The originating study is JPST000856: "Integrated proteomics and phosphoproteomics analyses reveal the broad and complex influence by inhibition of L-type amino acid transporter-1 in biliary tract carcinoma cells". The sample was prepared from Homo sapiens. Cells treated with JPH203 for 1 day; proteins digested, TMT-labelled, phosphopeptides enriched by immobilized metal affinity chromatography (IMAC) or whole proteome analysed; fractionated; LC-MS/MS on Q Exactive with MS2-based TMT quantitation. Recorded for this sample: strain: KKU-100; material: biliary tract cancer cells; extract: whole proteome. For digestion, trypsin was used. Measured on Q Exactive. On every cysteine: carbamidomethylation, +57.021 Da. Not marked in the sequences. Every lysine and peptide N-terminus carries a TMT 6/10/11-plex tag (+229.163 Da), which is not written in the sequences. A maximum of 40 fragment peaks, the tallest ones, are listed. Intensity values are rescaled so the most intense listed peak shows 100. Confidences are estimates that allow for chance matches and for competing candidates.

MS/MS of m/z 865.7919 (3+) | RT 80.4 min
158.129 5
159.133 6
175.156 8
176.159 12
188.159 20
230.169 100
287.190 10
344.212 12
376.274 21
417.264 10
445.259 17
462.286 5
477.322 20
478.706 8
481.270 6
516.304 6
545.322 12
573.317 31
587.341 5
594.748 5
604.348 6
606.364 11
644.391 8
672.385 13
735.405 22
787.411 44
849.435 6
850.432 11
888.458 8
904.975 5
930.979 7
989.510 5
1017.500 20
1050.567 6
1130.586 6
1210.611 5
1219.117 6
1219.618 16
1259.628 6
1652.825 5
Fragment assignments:
376.274,y1
477.322,y2
606.364,y3
735.405,y4
850.432,y5
604.348,y6²⁺
904.975,y11²⁺
287.190,b1
344.212,b2
445.259,b3
573.317,b4
672.385,b5
787.411,b6
888.458,b7
1017.500,b8
1130.586,b9
1259.628,b10
930.979,b13²⁺
417.264,a3
545.322,a4
644.391,a5
989.510,a8
230.169,cleaved tag
Proposed peptide: GGTQVDTEIEEKDEETK
ID confidence: confident
Other contenders: nothing close
PTMs: only the fixed ones; Elemental formula: C101[13C]12H186N23[15N]3O42; Theoretical neutral mass: 2594.3532 Da; Precursor mass error: +0.3 ppm; Intensity explained: 76%; Cleavages seen: 16 of 16; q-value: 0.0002; From protein: Fibronectin type-III domain-containing protein 3A (FNDC3A, Q9Y2H6); Observed mass: 2594.354 Da